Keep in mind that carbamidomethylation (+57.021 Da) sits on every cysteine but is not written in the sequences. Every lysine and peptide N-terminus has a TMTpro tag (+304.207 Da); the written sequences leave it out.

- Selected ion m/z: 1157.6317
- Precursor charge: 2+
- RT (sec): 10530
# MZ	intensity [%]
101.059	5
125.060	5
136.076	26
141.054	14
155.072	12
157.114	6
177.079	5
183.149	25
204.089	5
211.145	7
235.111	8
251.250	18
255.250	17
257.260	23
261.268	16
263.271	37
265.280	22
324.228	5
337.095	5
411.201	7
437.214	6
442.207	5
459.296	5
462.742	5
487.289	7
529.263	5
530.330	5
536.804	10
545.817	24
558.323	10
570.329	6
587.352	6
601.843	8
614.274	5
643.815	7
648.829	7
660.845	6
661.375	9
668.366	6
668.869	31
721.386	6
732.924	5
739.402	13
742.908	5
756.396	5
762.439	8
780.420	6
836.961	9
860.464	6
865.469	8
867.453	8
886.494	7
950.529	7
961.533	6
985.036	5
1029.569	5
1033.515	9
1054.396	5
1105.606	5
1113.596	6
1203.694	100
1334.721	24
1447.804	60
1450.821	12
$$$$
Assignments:
m/z 1203.694: b8
m/z 1447.804: b10
m/z 136.076: imm. Y
m/z 1334.721: b9
m/z 739.402: y6
m/z 558.323: internal PILYA
m/z 661.375: b3
m/z 762.439: b4
m/z 867.453: y7
m/z 487.289: internal PILY
m/z 324.228: internal PIL
m/z 529.263: y4
Top hit: QDLTQSLIMIQPILYAY, probability 40%

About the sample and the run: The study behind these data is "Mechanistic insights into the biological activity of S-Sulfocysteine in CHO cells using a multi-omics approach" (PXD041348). The sample originates from Cricetulus griseus. Sample details: run type: fraction series; strain: CHO-K1 GS; material: cells; extract: tryptic peptides, high pH reversed-phase fraction; fraction: fraction 4. Proteolytic enzyme: trypsin. The mass spectrometer used for acquisition was timsTOF Pro.